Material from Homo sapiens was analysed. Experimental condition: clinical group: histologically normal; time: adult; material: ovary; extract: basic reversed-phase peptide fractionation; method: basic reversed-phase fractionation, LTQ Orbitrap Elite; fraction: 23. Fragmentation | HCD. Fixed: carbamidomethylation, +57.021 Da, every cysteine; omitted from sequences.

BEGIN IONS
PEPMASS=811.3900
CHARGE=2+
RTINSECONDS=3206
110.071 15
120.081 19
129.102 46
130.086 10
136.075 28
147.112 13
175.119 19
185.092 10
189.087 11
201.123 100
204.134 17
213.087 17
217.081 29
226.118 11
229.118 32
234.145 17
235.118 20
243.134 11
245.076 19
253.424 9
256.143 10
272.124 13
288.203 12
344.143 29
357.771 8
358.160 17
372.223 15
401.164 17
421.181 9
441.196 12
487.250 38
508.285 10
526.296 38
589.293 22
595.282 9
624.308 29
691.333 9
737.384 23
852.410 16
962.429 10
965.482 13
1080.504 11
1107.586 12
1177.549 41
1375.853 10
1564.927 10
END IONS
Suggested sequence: DIDTPDIDIHGPEGK
Match probability: 0.99
Other candidates: none
Formula: C69H108N18O27; Calculated monoisotopic mass: 1620.7631 Da; Mass error: +1.4 ppm; Intensity explained: 46%; Protein: Neuroblast differentiation-associated protein AHNAK (AHNAK, Q09666); Residues: 4097-4111; Order not fixed by the main ion series: D1-I2, P5-I7, G11-E13
Peak annotations:
110.071 imm. H
129.102 y_1-18
130.086 y_1-17
147.112 y_1
201.123 a_2
204.134 y_2
229.118 b_2
344.143 b_3
421.181 int HGPE
441.196 int PDID
487.250 y_5
589.293 y_11^2+
624.308 y_6
737.384 y_7
852.410 y_8